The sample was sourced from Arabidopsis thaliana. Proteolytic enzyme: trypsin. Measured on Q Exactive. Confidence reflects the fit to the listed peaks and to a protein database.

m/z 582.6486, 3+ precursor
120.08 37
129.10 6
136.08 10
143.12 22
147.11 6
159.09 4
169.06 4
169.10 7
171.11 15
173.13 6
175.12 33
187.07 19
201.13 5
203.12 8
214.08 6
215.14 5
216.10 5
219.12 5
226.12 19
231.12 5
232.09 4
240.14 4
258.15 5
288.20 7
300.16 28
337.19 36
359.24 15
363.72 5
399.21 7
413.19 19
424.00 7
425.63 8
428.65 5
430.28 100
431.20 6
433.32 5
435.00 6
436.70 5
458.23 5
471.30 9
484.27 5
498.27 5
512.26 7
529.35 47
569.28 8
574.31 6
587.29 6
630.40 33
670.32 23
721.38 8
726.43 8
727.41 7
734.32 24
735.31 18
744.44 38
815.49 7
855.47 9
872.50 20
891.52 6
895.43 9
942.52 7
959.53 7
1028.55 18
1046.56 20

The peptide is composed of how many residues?
18 residues long.

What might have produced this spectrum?
EGLMVGISSGANTVAAIR - near certain

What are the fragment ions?
175.12 y1 | 288.20 y2 | 359.24 y3 | 430.28 y4 | 529.35 y5 | 630.40 y6 | 744.44 y7 | 815.49 y8 | 872.50 y9 | 959.53 y10 | 1046.56 y11 | 187.07 b2 | 300.16 b3 | 431.20 b4 | 587.29 b6 | 726.43 y7-H2O | 727.41 y7-NH3 | 363.72 y7-H2O++ | 855.47 y9-NH3 | 1028.55 y11-H2O | 169.06 b2-H2O | 413.19 b4-H2O | 512.26 b5-H2O | 569.28 b6-H2O | 143.12 internal GL-CO | 171.11 internal GL | 173.13 internal IS-CO | 201.13 internal IS | 203.12 internal MV-CO | 214.08 internal SSG-H2O | 216.10 internal NT | 231.12 internal MV | 232.09 internal SSG | 240.14 internal GIS-H2O | 258.15 internal GIS

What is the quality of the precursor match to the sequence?
The deviation from the calculated m/z of 582.6453 is +5.6 ppm.

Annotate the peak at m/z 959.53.
m/z: 959.53 | Ion: y10 | Description: the last 10 residues (SGANTVAAIR), charge 1+

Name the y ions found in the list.
y1, y2, y3, y4, y5, y6, y7, y8, y9, y10 and y11.